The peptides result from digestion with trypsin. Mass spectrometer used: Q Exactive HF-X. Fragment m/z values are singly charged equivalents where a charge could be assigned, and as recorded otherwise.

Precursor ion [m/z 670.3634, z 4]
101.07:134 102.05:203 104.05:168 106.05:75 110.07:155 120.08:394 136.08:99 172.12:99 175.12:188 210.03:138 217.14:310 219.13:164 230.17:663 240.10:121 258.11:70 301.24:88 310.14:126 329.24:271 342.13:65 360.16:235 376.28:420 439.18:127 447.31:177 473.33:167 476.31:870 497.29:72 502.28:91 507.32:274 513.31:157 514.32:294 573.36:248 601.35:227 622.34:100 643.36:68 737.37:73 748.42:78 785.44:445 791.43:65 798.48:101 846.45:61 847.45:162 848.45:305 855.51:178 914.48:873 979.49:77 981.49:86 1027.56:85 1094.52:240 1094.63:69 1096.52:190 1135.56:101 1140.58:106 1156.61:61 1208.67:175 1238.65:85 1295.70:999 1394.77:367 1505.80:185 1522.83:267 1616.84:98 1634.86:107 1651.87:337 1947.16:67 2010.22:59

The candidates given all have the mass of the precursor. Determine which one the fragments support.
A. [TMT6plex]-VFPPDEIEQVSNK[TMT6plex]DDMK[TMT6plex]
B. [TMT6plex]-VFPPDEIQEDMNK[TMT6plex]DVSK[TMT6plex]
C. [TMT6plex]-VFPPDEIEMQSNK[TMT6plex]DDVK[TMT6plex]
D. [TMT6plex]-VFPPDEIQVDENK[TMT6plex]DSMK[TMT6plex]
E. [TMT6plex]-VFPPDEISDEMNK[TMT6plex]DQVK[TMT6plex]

A. Compare the matched b and y ions: 17 for A, 9 for B, 10 for C, 9 for D and 8 for E.

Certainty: 0.99
Explained peaks:
* 101.07 = imm. Q
* 102.05 = imm. E
* 104.05 = imm. M
* 120.08 = imm. F
* 230.17 = intact tag
* 240.10 = int EQ-H2O
* 258.11 = int EQ
* 301.24 = a1
* 310.14 = int PPD
* 329.24 = b1
* 342.13 = int PDE
* 376.28 = y1
* 439.18 = int PPDE
* 476.31 = b2
* 507.32 = y2
* 573.36 = b3
* 622.34 = y3
* 737.37 = y4
* 785.44 = b5
* 914.48 = b6
* 1027.56 = b7
* 1094.63 = y5
* 1156.61 = b8
* 1208.67 = y6
* 1295.70 = y7
* 1394.77 = y8
* 1505.80 = y9-NH3
* 1522.83 = y9
* 1651.87 = y10